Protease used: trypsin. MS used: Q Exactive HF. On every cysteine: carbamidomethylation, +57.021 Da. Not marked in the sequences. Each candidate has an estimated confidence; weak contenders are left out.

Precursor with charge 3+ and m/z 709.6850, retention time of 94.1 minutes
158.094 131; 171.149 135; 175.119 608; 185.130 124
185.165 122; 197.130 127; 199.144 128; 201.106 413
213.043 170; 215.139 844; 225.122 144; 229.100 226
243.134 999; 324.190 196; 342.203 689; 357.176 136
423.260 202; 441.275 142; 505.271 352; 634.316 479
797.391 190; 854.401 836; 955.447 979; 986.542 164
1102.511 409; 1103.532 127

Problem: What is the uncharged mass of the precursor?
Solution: Computed: 2126.033 Da. Method: (m/z − 1.00728) × 3.

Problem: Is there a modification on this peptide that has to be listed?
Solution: No, none to report.

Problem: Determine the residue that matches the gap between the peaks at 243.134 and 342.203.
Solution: The observed gap, 99.069, agrees with the residue mass of valine (V), 99.068.

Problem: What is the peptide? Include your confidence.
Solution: ELVVLAGDPMFTGYETTGAR
Confidence: 0.99
Other possibilities: nothing close

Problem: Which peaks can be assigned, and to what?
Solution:
243.13 b2
955.45 y9
215.14 a2
854.40 y8
342.20 b3
175.12 y1
634.32 y6
201.11 int PM-CO
1102.51 y10
505.27 y5
229.10 int PM
423.26 b4-H2O
324.19 b3-H2O
797.39 y7
225.12 b2-H2O
441.28 b4
357.18 int LAGD
171.15 int VV-CO
158.09 y1-NH3
199.14 int VV
185.13 int LA

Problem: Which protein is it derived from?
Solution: Fumarylacetoacetate hydrolase family protein (NMQ05_10020, A0ACD4B1T4, Microbacterium maritypicum), residues 21 to 40 (shared; other genes: 1).

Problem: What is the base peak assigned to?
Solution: m/z 243.134 = b2; the first 2 residues (EL), charge 1+.

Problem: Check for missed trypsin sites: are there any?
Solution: No site was missed.

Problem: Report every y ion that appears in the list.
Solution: y1, y5, y6, y7, y8, y9 and y10.